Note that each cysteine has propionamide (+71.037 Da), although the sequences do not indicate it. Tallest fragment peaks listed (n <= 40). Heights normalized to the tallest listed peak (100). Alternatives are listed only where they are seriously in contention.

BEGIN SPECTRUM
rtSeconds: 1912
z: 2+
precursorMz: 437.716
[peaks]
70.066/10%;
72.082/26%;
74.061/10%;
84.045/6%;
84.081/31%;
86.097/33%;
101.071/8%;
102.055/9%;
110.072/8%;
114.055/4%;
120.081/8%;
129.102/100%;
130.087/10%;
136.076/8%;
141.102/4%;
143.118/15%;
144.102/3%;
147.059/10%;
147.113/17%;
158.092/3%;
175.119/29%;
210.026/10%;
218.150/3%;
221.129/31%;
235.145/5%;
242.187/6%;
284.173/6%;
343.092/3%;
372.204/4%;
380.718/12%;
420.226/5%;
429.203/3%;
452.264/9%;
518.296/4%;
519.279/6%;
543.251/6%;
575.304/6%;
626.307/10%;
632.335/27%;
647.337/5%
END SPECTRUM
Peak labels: 70.066 = Imm-P, 74.061 = a1, 84.081 = Imm-K-NH3, 110.072 = Imm-H, 120.081 = Imm-F, 129.102 = y1-H2O, 130.087 = y1-NH3, 147.113 = y1, 221.129 = a2, 284.173 = y2, 429.203 = precursor-NH3++, 452.264 = y4, 626.307 = y5
What it could be:
1. TFCPAHK, strong
Mods: only the fixed ones
Formula: C39H59N11O10S
Calculated mass: 873.4167 Da
Intensity explained: 49%
Bonds covered: 4 of 6
Organism: Homo sapiens

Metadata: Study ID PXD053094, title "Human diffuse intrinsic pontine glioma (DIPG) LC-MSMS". Taxon: Homo sapiens. The sample: material: anti-Flag immunoprecipitate from whole-cell lysate; extract: Flag affinity pull-down, SDS-PAGE gel bands. Cleaved with trypsin. Tandem mass spectra were obtained on Q Exactive HF by means of HCD fragmentation.